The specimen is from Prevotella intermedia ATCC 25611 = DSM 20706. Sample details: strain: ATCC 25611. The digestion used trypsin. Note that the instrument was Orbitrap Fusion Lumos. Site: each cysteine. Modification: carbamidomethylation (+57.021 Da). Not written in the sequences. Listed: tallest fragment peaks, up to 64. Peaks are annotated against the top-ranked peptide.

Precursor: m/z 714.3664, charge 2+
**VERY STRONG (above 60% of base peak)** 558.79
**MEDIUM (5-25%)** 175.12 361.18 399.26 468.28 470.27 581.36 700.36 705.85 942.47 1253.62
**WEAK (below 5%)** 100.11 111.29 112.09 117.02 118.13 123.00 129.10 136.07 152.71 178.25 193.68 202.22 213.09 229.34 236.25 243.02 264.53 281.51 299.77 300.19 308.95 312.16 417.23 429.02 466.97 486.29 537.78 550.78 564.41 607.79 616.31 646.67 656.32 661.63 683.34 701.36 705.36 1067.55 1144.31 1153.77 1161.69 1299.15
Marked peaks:
ion	m/z
y(1)	175.12
y(3)	361.18
y(6)	700.36
y(9)++	558.79
y(10)++	616.31
b(3)	312.16
b(9)	1067.55
b(11)	1253.62
y(6)-NH3	683.34
y(10)-NH3++	607.79
y(11)-NH3++	656.32
precursor-H2O++	705.36
precursor-NH3++	705.85
int PD	213.09
int PYR	417.23
imm(R-NH3)	112.09
imm(Y)	136.07
Match: VPDPYRPLEADR, 0.90
PTMs: none
Molecular formula: C63H98N18O20
Error: -1.6 ppm
Bonds covered: 5 of 11
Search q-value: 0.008
Observed mass: 1426.718 Da